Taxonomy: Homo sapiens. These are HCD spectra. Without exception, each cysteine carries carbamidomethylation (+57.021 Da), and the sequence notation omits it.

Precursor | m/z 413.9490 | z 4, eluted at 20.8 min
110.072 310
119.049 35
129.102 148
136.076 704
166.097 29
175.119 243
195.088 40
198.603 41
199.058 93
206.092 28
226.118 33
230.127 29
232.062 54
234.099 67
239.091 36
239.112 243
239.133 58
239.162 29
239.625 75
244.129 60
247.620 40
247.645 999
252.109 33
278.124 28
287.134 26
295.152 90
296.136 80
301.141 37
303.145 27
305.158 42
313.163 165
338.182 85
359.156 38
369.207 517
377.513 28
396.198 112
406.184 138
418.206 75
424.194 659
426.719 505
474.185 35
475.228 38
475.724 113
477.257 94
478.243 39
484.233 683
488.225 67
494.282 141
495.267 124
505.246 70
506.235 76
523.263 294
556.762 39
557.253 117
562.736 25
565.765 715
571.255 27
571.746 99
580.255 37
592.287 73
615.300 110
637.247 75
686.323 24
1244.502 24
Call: HTGQVYDDKDYRR
Estimated confidence: 99%
Calculated monoisotopic mass: 1651.7703 Da | Mass error: -2.0 ppm | Bond coverage: 10 of 12 | Observed mass: 1651.767 Da
Labelled peaks: 247.645 y3(2+), 565.765 y8(2+), 136.076 Imm-Y, 484.233 y7(2+), 424.194 b4, 369.207 y5(2+), 426.719 y6(2+), 110.072 Imm-H, 523.263 b5, 175.119 y1, 239.112 b2, 494.282 y3, 406.184 b4-H2O, 495.267 a5, 557.253 y8-NH3(2+), 475.724 y7-NH3(2+), 396.198 a4, 615.300 y9(2+), 571.746 b10-NH3(2+), 477.257 y3-NH3, 296.136 b3, 506.235 b5-NH3, 418.206 y6-NH3(2+), 592.287 y4-NH3, 505.246 b5-H2O, 244.129 DK internal, 239.133 y3-NH3(2+), 305.158 y4(2+), 556.762 y8-H2O(2+), 359.156 DDK internal, 475.228 y7-H2O(2+), 580.255 b10(2+), 474.185 DDKD internal, 377.513 y8(3+), 278.124 b3-H2O, 571.255 b10-H2O(2+), 287.134 TGQ internal, 686.323 b6